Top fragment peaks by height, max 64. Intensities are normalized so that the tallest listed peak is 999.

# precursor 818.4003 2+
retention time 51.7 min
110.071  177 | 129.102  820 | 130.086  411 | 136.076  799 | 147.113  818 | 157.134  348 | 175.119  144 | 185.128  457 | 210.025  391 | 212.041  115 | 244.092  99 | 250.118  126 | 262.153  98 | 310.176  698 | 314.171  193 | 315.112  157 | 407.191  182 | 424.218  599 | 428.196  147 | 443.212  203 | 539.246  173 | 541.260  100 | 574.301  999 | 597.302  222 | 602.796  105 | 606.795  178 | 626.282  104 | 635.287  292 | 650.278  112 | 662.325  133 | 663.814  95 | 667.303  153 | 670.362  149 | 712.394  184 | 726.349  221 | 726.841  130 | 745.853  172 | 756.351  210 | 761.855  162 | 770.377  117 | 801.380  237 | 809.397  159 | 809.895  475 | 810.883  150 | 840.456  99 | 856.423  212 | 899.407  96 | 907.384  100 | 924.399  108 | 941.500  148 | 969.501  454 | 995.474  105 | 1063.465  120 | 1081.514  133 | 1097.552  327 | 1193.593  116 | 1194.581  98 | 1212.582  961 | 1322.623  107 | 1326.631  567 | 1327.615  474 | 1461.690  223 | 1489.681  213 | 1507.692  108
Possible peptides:
1. LAEELRQEQDNYK (prob. 0.99)
Modifications: none | Monoisotopic mass: 1634.7900 Da | Order not shown by the fragments: L5-R6
Explained peaks: 129.102 (y1-H2O) | 130.086 (y1-NH3) | 136.076 (imm(Y)) | 147.113 (y1) | 157.134 (a2) | 185.128 (b2) | 244.092 (int QD) | 310.176 (y2) | 314.171 (b3) | 407.191 (y3-NH3) | 424.218 (y3) | 443.212 (b4) | 539.246 (y4) | 597.302 (y9(2+)) | 606.795 (b10(2+)) | 650.278 (y5-NH3) | 663.814 (b11(2+)) | 667.303 (y5) | 712.394 (b6) | 726.349 (y11(2+)) | 761.855 (y12(2+)) | 809.397 (prec-H2O(2+)) | 809.895 (prec-NH3(2+)) | 840.456 (b7) | 907.384 (y7-NH3) | 924.399 (y7) | 941.500 (a8) | 969.501 (b8) | 1063.465 (y8-NH3) | 1097.552 (b9) | 1193.593 (y9) | 1194.581 (b10-H2O) | 1212.582 (b10) | 1322.623 (y10) | 1326.631 (b11) | 1461.690 (a12) | 1489.681 (b12)

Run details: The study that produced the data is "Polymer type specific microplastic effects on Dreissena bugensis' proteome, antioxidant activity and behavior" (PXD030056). The sample comes from Dreissena rostriformis bugensis. Protease: trypsin. The spectra were recorded on Q Exactive HF-X.